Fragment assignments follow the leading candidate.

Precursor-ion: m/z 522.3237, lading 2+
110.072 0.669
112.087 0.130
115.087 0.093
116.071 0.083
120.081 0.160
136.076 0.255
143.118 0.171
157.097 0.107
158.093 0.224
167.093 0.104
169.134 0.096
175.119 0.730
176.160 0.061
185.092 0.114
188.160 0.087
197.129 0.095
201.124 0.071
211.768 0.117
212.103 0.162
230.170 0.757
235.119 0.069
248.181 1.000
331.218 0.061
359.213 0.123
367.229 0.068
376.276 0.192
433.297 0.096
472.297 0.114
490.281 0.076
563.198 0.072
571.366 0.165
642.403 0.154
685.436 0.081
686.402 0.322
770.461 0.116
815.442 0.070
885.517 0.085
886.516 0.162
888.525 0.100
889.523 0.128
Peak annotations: 175.12 is y1, 685.44 is y6, 359.21 is b1, 472.30 is b2, 571.37 is b3, 642.40 is b4, 770.46 is b5, 158.09 is y1-NH3, 331.22 is a1, 112.09 is immonium R-NH3, 230.17 is intact tag
Proposed peptide: (+229.16)-EIVAQVR
Certainty: 0.99
PTMs: a TMT 6/10/11-plex tag on the N-terminus
Chemical formula: C43[13C]4H83N12[15N]O13
Calculated mass: 1042.6338 Da
Intensity explained: 35%
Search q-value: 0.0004
Protein: Methyl-accepting chemotaxis sensory transducer (Synpcc7942_1015, Q31PH4)
Residues: 551-557
Species: Synechococcus elongatus
Measured neutral mass: 1042.633 Da

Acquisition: Species: Synechococcus elongatus PCC 7942 = FACHB-805. Recorded for this sample: strain: PCC 7942. The proteins were cleaved with trypsin. Spectrometer: Q Exactive HF.